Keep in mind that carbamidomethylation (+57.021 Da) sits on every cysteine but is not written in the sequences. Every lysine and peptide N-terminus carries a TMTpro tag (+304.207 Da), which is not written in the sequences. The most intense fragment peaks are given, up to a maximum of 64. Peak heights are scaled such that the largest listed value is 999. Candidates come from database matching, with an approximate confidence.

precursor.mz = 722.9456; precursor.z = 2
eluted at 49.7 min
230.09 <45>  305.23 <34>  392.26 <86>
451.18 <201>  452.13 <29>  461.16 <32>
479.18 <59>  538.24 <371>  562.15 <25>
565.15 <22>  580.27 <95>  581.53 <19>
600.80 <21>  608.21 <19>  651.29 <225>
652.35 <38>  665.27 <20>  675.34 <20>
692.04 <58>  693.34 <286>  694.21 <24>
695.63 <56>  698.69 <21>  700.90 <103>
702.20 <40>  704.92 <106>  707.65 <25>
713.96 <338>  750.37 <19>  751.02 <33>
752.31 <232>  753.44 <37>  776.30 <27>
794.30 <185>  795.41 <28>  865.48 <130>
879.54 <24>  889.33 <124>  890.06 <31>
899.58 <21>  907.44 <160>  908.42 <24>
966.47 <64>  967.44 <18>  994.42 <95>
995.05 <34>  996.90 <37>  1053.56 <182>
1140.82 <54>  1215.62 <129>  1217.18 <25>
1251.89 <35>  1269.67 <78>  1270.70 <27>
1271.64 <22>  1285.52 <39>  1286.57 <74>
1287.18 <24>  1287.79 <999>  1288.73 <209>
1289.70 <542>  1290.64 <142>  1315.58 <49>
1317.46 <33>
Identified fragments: 538.24 y2 | 651.29 y3 | 752.31 y4 | 865.48 y5 | 1053.56 y7 | 392.26 b1 | 479.18 b2 | 580.27 b3 | 693.34 b4 | 794.30 b5 | 907.44 b6 | 994.42 b7 | 461.16 b2-H2O | 562.15 b3-H2O | 675.34 b4-H2O | 776.30 b5-H2O | 889.33 b6-H2O | 665.27 a4 | 879.54 a6 | 451.18 y1 or a2 | 713.96 precursor-H2O^2 | 652.35 y3 M+1 | 694.21 b4 M+1 | 753.44 y4 M+1 | 795.41 b5 M+1 | 908.42 b6 M+1
Sequences that fit:
- SSTLTLSK (confidence 99%)
Mods: only the fixed ones; Molecular formula: C51[13C]14H115N11[15N]4O20; Theoretical neutral mass: 1443.8794 Da; Precursor mass error: -1.9 ppm; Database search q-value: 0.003; Residues the ladder does not order: none

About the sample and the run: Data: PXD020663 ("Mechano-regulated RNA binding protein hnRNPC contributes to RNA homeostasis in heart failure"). Derived from Homo sapiens. Digested with trypsin. The peptide ions were fragmented by CID; the mass spectrometer was Orbitrap Fusion Lumos. Fragment m/z values are accurate only to about 0.5.